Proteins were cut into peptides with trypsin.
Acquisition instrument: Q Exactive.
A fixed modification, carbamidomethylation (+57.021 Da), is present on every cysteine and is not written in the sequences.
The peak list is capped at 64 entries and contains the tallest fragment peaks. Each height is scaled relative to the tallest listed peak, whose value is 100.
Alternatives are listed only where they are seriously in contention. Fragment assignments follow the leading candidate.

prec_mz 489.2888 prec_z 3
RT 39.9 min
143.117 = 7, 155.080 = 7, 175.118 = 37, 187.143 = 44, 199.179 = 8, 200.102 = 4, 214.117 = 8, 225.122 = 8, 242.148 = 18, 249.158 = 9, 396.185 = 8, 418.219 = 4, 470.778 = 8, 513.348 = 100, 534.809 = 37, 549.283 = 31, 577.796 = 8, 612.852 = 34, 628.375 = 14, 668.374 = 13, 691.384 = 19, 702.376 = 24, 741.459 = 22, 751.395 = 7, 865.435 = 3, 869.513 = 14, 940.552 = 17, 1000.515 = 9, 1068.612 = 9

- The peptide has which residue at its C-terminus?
  Arginine (R)

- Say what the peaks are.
  513.348 y_4; 534.809 y_10++; 175.118 y_1; 612.852 y_12++; 741.459 y_6; 242.148 b_2; 940.552 y_8; 628.375 y_5; 869.513 y_7; 668.374 y_13-NH3++; 1068.612 y_10; 214.117 int. GVG; 225.122 b_2-NH3; 470.778 y_8++; 200.102 int. AQ

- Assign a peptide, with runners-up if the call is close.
  IQGVGAAQLDPLKR
Chance of being right: 0.99

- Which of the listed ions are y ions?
  y1, y4, y5, y6, y7, y8, y10 and y12.

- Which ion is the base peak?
  mz=513.348; ion=y_4; description=the last 4 residues (PLKR), charge 1+

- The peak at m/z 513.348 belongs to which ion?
  m/z 513.348 = y_4; the last 4 residues (PLKR), charge 1+.